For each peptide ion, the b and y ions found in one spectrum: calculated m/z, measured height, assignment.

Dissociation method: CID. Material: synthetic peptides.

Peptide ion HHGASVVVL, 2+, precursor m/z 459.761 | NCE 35
132.1019 ... 1 y1+
231.1703 ... 12 y2+
275.1251 ... 1 b2+
295.1457 ... 1 b6++
330.2387 ... 3 y3+
332.1466 ... 1 b3+
344.6799 ... 26 b7++
391.2320 ... 1 y8++
394.2141 ... 100 b8++
403.1837 ... 7 b4+
429.3072 ... 1 y4+
490.2157 ... 1 b5+
516.3392 ... 1 y5+
587.3763 ... 1 y6+
589.2841 ... 4 b6+
644.3978 ... 1 y7+
688.3525 ... 33 b7+
787.4210 ... 8 b8+

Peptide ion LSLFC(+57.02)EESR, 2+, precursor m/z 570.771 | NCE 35
175.1190 ... 2 y1+
201.1234 ... 9 b2+
262.1510 ... 12 y2+
314.2074 ... 7 b3+
340.6371 ... 2 y5++
391.1936 ... 9 y3+
414.1713 ... 8 y6++
461.2758 ... 15 b4+
470.7133 ... 81 y7++
514.2293 ... 10 y8++
520.2361 ... 21 y4+
621.3065 ... 5 b5+
680.2668 ... 91 y5+
750.3491 ... 3 b6+
827.3352 ... 100 y6+
879.3917 ... 8 b7+
940.4193 ... 50 y7+
966.4237 ... 2 b8+
1027.4513 ... 13 y8+

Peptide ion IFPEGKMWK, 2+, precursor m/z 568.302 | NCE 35
261.1598 ... 82 b2+
325.1782 ... 5 y5++
333.1921 ... 7 y2+
336.6894 ... 2 b6++
358.2125 ... 9 b3+
402.2097 ... 8 b7++
438.2258 ... 100 y7++
464.2326 ... 30 y3+
487.2551 ... 16 b4+
495.2493 ... 26 b8++
511.7600 ... 71 y8++
544.2766 ... 28 b5+
592.3276 ... 8 y4+
649.3490 ... 33 y5+
672.3715 ... 9 b6+
778.3916 ... 13 y6+
803.4120 ... 4 b7+
875.4444 ... 70 y7+
989.4913 ... 65 b8+
1022.5128 ... 6 y8+

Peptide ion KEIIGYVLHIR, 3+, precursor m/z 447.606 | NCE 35
175.1190 ... 9 y1+
186.1181 ... 1 b3++
213.1346 ... 22 y3++
258.1448 ... 3 b2+
269.6766 ... 26 y4++
271.1708 ... 2 b5++
288.2030 ... 20 y2+
319.2108 ... 15 y5++
352.7025 ... 4 b6++
371.2289 ... 4 b3+
400.7425 ... 6 y6++
402.2367 ... 4 b7++
425.2619 ... 78 y3+
429.2532 ... 22 y7++
484.3130 ... 3 b4+
485.7953 ... 19 y8++
527.3082 ... 11 b9++
538.3460 ... 72 y4+
541.3344 ... 11 b5+
542.3373 ... 53 y9++
583.8502 ... 3 b10++
606.8586 ... 100 y10++
637.4144 ... 16 y5+
704.3978 ... 31 b6+
800.4777 ... 4 y6+
803.4662 ... 23 b7+
857.4992 ... 14 y7+
916.5502 ... 5 b8+
970.5833 ... 3 y8+
1053.6091 ... 1 b9+

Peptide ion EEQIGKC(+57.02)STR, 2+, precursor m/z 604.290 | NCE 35
175.1190 ... 30 y1+
259.0925 ... 8 b2+
276.1666 ... 28 y2+
326.1658 ... 17 y5++
343.1794 ... 52 b6++
363.1987 ... 10 y3+
387.1510 ... 17 b3+
411.2185 ... 29 y7++
423.1947 ... 8 b7++
475.2478 ... 32 y8++
500.2351 ... 21 b4+
517.2346 ... 33 b9++
523.2293 ... 55 y4+
539.7691 ... 74 y9++
557.2566 ... 50 b5+
651.3243 ... 26 y5+
685.3515 ... 52 b6+
708.3458 ... 34 y6+
821.4298 ... 31 y7+
845.3822 ... 18 b7+
932.4142 ... 42 b8+
949.4884 ... 26 y8+
1033.4619 ... 44 b9+
1078.5310 ... 100 y9+

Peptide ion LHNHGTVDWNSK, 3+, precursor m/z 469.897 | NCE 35
147.1128 ... 3 y1+
183.1002 ... 1 b3++
234.1448 ... 23 y2+
251.1503 ... 65 b2+
267.6372 ... 2 y4++
280.1404 ... 21 b5++
325.1506 ... 4 y5++
330.6642 ... 57 b6++
348.1878 ... 15 y3+
365.1932 ... 6 b3+
374.6848 ... 10 y6++
380.1985 ... 40 b7++
425.2087 ... 4 y7++
437.7119 ... 62 b8++
453.7194 ... 12 y8++
502.2521 ... 23 b4+
522.2489 ... 9 y9++
530.7516 ... 9 b9++
534.2671 ... 64 y4+
559.2736 ... 5 b5+
579.2703 ... 65 y10++
587.7731 ... 8 b10++
631.2891 ... 21 b11++
647.7998 ... 58 y11++
649.2940 ... 100 y5+
660.3212 ... 8 b6+
748.3624 ... 55 y6+
759.3896 ... 4 b7+
849.4101 ... 12 y7+
874.4166 ... 3 b8+
906.4316 ... 10 y8+
1043.4905 ... 3 y9+
1060.4958 ... 1 b9+
1157.5334 ... 1 y10+
1174.5388 ... 1 b10+